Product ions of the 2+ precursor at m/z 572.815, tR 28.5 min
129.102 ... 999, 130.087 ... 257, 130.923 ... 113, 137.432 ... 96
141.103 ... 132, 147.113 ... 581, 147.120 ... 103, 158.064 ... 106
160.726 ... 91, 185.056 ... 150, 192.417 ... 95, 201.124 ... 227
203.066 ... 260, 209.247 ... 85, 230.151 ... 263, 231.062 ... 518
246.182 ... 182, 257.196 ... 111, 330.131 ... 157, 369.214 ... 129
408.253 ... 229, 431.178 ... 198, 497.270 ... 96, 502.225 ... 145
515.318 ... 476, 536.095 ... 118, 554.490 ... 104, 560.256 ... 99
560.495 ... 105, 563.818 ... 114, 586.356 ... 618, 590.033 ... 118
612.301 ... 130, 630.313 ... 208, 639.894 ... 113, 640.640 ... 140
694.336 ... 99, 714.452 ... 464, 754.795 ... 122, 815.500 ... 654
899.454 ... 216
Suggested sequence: DDVTKAPTAVK
How sure: 99%
Runners-up: none close
Mods: none; Elemental formula: C49H85N13O18; Matched intensity: 73%; Protein's organism: Trichoplusia ni; Specificity: one end was not made by the enzyme; Order not shown by the fragments: P7-A9
Labelled peaks: y1-H2O at 129.102, y1-NH3 at 130.087, y1 at 147.113, int VT at 201.124, a2 at 203.066, int TK at 230.151, b2 at 231.062, y2 at 246.182, b3 at 330.131, int PTAV at 369.214, y8^2 at 408.253, b4 at 431.178, y5 at 515.318, y6 at 586.356, b6-H2O at 612.301, b6 at 630.313, y7 at 714.452, y8 at 815.500, b9 at 899.454

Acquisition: Organism(s): Trichoplusia ni. Enzyme: Asp-N. Instrument: Orbitrap Exploris 480; fragmentation: HCD.